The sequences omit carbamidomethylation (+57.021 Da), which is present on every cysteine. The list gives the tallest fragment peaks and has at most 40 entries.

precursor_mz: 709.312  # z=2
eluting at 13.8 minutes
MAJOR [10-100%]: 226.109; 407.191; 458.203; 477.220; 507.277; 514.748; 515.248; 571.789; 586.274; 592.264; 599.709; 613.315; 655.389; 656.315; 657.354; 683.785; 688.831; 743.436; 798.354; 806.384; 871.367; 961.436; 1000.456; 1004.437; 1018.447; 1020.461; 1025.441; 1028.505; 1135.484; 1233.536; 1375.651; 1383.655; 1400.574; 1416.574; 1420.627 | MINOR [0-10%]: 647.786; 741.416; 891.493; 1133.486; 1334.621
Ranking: {"GQVDGYSYTDANK": "probable, 85%"}
Molecular formula: C60H88N16O24 | Calculated monoisotopic mass: 1416.6157 Da | Matched intensity: 16% | Backbone bonds with an ion: 4 of 12 | Termini: one end was not made by the enzyme
Peak annotations: 798.354 = y7, 961.436 = y8, 1000.456 = y9-H2O, 1018.447 = y9, 1133.486 = y10

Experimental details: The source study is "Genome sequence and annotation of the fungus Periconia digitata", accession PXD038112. The analysed material came from Periconia digitata. Sample details: strain: Y3 (CNCM I-4278); material: mycelium. The proteins were cleaved with trypsin. The peptides were measured on timsTOF Pro.